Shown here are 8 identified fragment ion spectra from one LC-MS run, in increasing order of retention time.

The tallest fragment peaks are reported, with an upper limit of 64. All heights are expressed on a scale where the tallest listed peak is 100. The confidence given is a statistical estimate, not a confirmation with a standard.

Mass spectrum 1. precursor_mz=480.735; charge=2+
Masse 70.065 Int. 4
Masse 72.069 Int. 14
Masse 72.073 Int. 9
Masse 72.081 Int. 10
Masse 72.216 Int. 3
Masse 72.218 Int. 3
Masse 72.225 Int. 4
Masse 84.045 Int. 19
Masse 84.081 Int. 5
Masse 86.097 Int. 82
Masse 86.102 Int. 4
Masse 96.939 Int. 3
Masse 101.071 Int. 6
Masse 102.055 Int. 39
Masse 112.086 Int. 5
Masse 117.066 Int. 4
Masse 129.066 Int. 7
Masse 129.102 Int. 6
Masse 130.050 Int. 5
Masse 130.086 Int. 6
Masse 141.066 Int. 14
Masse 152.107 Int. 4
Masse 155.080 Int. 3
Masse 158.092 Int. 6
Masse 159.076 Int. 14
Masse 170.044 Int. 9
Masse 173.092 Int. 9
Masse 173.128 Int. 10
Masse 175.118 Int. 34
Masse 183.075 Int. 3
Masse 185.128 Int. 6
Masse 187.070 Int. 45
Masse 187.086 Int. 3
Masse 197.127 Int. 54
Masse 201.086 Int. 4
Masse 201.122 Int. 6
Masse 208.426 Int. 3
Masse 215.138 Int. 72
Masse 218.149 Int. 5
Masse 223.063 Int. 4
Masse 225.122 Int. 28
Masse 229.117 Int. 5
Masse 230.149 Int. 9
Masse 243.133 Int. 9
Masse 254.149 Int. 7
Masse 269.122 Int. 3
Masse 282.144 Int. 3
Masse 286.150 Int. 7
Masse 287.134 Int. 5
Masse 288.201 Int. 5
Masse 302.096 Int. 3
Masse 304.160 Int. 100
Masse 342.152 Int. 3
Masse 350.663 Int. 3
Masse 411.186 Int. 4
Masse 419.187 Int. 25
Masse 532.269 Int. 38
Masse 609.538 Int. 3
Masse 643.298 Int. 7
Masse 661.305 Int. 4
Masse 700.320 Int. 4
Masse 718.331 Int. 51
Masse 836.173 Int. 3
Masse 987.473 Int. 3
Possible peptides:
1. ELGELDER (0.99)
Calculated mass: 959.4560 Da | Intensity explained: 69%
Fragment matches: 84.045 imm(E-18), 86.097 imm(L/I), 102.055 a(1), 112.086 imm(R-17), 158.092 y(1)-17, 159.076 internal-GE-28, 175.118 y(1), 187.070 internal-GE, 201.122 internal-LD-28, 215.138 a(2), 225.122 b(2)-18, 229.117 internal-LD, 243.133 b(2), 282.144 b(3)-18, 286.150 y(2)-18, 287.134 y(2)-17, 304.160 y(2), 350.663 y(6)-18^2, 411.186 b(4)-18, 419.187 y(3), 532.269 y(4), 643.298 y(5)-18, 700.320 y(6)-18, 718.331 y(6)

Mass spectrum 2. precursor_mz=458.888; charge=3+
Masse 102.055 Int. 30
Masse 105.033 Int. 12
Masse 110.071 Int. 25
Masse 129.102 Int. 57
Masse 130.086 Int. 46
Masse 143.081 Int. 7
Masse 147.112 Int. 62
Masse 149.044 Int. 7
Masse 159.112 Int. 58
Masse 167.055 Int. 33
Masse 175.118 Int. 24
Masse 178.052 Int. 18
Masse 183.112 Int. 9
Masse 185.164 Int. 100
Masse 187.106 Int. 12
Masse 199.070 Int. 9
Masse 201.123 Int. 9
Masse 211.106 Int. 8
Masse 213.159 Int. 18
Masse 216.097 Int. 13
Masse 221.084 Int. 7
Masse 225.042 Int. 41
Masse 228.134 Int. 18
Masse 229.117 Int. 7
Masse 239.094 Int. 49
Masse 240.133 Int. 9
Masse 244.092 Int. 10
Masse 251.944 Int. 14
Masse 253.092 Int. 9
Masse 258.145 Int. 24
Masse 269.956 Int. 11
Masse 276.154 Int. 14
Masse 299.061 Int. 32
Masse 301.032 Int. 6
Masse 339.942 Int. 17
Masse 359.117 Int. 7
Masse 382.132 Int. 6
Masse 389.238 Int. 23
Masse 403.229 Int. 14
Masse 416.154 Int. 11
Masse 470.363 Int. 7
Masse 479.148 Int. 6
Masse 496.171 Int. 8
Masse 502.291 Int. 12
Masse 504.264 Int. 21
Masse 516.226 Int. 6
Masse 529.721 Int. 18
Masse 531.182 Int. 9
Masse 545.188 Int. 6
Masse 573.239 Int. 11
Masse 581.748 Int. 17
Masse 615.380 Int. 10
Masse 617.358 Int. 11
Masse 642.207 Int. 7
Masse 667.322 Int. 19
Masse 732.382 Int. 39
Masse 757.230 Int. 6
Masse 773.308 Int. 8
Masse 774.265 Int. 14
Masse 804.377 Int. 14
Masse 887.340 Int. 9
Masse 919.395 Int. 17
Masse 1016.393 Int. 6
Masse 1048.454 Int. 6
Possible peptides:
1. VLNEDHYDLEK (0.99)
Calculated mass: 1373.6463 Da | Intensity explained: 44%
Fragment matches: 102.055 imm(E), 110.071 imm(H), 129.102 y(1)-18, 130.086 y(1)-17, 147.112 y(1), 185.164 a(2), 213.159 b(2), 258.145 y(2)-18, 276.154 y(2), 359.117 internal-NED, 382.132 internal-EDH, 389.238 y(3), 416.154 internal-DHY, 504.264 y(4), 531.182 internal-DHYD, 573.239 y(9)-17^2, 581.748 y(9)^2, 667.322 y(5), 804.377 y(6), 1048.454 y(8)

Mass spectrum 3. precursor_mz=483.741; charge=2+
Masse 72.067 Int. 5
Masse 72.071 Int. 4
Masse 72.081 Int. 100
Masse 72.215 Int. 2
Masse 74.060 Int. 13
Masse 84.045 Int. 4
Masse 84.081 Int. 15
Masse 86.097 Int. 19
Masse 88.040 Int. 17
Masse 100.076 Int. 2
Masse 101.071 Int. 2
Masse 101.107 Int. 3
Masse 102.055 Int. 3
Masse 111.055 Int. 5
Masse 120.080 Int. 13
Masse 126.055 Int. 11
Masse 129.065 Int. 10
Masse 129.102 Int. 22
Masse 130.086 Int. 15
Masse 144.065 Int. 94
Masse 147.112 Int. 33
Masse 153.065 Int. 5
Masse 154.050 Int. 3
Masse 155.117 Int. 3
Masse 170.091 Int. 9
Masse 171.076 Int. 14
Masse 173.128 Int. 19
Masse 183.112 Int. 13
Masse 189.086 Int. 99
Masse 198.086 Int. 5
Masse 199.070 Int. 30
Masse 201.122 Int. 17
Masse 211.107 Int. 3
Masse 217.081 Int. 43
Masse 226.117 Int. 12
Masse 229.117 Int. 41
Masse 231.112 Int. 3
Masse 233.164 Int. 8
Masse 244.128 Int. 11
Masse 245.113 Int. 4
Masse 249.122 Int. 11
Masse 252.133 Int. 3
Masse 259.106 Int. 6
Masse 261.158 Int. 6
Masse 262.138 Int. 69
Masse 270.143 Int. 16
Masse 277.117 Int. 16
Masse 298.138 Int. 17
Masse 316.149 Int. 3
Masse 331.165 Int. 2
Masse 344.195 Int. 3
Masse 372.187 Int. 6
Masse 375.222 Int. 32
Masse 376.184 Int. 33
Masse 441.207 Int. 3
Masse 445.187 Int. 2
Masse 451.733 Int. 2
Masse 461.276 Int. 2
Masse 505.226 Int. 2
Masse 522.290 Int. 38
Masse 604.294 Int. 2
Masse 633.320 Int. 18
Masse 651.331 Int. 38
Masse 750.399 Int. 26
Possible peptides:
1. DTVEFLDK (0.99)
Calculated mass: 965.4706 Da | Intensity explained: 79%
Fragment matches: 72.081 imm(V), 74.060 imm(T), 84.045 imm(E-18), 84.081 imm(K-17), 86.097 imm(L/I), 88.040 a(1), 101.107 imm(K), 102.055 imm(E), 120.080 imm(F), 129.102 y(1)-18, 130.086 y(1)-17, 147.112 y(1), 173.128 internal-TV-28, 183.112 internal-TV-18, 189.086 a(2), 199.070 b(2)-18, 201.122 internal-TV, 211.107 internal-VE-18, 217.081 b(2), 229.117 internal-VE, 233.164 internal-FL-28, 244.128 y(2)-18, 245.113 y(2)-17, 249.122 internal-EF-28, 259.106 internal-EF-18, 261.158 internal-FL, 262.138 y(2), 277.117 internal-EF, 298.138 b(3)-18, 316.149 b(3), 375.222 y(3), 376.184 internal-VEF, 445.187 b(4), 505.226 internal-EFLD, 522.290 y(4), 633.320 y(5)-18, 651.331 y(5), 750.399 y(6)

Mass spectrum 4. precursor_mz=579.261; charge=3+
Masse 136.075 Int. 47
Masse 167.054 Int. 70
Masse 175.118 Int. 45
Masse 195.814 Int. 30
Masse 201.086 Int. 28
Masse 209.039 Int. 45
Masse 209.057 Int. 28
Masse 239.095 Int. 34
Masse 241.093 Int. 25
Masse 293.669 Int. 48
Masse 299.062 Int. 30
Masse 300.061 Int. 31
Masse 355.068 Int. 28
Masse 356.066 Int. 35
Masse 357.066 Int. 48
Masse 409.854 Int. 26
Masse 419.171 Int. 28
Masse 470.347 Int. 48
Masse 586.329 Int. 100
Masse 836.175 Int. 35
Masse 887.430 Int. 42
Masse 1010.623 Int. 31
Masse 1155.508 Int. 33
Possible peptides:
1. AEVGDDVYGEDPTVNR (0.90)
Calculated mass: 1734.7697 Da | Intensity explained: 34%
Fragment matches: 136.075 imm(Y), 175.118 y(1), 201.086 b(2), 293.669 y(5)^2, 586.329 y(5), 887.430 y(8)

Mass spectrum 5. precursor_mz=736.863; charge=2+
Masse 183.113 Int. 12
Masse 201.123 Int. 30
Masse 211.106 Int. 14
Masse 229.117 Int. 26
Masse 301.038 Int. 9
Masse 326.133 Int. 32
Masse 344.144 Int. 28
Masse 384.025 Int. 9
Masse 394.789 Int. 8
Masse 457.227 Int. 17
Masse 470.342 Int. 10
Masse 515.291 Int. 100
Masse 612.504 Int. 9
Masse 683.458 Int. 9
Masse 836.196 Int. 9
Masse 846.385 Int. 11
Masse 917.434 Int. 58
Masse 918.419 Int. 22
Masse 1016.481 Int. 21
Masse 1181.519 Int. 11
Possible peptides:
1. EVDLVASEDPAATR (0.90)
Calculated mass: 1471.7155 Da | Intensity explained: 71%
Fragment matches: 201.123 a(2), 211.106 b(2)-18, 229.117 b(2), 326.133 b(3)-18, 344.144 b(3), 457.227 b(4), 515.291 y(5), 846.385 y(8), 917.434 y(9)

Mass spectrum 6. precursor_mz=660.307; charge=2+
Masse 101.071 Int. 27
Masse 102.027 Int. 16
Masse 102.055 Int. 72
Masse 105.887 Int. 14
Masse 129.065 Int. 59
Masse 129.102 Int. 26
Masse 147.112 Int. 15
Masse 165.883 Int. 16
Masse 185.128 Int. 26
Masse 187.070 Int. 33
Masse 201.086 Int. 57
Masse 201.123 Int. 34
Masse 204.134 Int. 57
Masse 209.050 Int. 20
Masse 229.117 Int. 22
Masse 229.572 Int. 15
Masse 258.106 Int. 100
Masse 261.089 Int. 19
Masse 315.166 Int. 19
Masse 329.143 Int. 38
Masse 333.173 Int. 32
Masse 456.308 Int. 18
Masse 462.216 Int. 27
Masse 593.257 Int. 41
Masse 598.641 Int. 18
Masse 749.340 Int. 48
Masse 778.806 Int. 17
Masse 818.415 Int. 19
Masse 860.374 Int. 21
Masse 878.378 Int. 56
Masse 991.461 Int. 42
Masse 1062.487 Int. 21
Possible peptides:
1. AGEALEGVMEEGK (0.99)
Calculated mass: 1318.6075 Da | Intensity explained: 80%
Fragment matches: 101.071 a(2), 102.055 imm(E), 129.065 b(2), 129.102 y(1)-18, 147.112 y(1), 185.128 internal-AL, 187.070 internal-GE, 201.086 internal-EA, 204.134 y(2), 258.106 b(3), 261.089 internal-ME, 315.166 y(3)-18, 329.143 b(4), 333.173 y(3), 462.216 y(4), 593.257 y(5), 749.340 y(7), 860.374 y(8)-18, 878.378 y(8), 991.461 y(9), 1062.487 y(10)

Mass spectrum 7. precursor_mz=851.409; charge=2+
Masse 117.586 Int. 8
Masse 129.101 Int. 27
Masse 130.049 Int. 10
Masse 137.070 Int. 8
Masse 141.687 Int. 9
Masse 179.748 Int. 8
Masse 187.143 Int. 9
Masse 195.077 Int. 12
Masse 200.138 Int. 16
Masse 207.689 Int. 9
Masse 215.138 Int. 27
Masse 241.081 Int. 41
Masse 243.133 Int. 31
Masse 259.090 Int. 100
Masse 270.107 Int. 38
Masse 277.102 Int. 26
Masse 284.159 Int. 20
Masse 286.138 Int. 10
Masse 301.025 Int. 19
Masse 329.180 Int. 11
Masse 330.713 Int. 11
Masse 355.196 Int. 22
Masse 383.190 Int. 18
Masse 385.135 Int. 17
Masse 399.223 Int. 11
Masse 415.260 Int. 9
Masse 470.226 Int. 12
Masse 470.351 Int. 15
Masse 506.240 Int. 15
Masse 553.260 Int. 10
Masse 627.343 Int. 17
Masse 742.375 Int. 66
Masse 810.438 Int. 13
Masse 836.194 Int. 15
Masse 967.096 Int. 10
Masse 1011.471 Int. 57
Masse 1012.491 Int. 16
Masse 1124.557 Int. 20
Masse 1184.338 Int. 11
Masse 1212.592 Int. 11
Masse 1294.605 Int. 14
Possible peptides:
1. AKELGQDPGDISTIEE (0.90)
Calculated mass: 1700.8105 Da | Intensity explained: 60%
Fragment matches: 130.049 y(1)-18, 187.143 internal-TI-28, 200.138 b(2), 215.138 internal-TI, 243.133 internal-EL, 259.090 y(2)-18, 270.107 internal-DPG, 277.102 y(2), 286.138 internal-GDI, 329.180 b(3), 383.190 internal-PGDI, 385.135 internal-DPGD, 470.226 internal-PGDIS, 506.240 b(10)^2, 627.343 b(6), 742.375 b(7), 1011.471 b(10), 1124.557 b(11)

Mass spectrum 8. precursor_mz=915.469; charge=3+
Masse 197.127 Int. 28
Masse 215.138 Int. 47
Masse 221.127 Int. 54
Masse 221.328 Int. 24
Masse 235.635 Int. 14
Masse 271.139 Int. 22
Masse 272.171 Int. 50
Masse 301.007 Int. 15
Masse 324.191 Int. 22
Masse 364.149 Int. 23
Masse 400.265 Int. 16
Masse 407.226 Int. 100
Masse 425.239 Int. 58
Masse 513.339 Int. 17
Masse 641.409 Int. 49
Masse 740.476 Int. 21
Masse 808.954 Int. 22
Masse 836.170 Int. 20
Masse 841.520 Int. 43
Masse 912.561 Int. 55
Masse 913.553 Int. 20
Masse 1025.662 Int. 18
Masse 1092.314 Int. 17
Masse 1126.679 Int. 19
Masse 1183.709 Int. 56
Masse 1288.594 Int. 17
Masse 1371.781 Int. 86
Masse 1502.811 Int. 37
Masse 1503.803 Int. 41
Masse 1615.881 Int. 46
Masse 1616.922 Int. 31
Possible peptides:
1. (-17.03)-QVITFDGDGNVLMGMGTLATVGALKPR (0.99)
Calculated mass: 2743.4037 Da | Intensity explained: 75%
Fragment matches: 197.127 internal-IT-18, 215.138 internal-IT, 271.139 internal-GNV, 272.171 y(2), 324.191 b(3), 364.149 internal-TFD, 400.265 y(3), 407.226 b(4)-18, 425.239 b(4), 641.409 y(6), 740.476 y(7), 841.520 y(8), 912.561 y(9), 1126.679 y(11), 1183.709 y(12), 1371.781 y(14), 1502.811 y(15), 1503.803 y(15) M+1, 1615.881 y(16)

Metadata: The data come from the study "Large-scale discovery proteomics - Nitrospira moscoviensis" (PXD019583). The sample under study is from Nitrospira moscoviensis. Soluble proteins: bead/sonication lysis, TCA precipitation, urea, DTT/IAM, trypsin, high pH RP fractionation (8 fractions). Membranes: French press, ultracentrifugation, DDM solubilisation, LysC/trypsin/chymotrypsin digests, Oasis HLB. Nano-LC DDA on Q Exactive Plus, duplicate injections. Experimental condition: run type: fraction series; strain: M-1; genome: NZ_CP011801.1; material: cells; medium: NOB mineral salts medium with nitrite; setting: membrane bioreactor, steady state; extract: soluble protein fraction, high pH reversed-phase fractionated; fraction: high pH fraction 1. The peptides result from digestion with trypsin.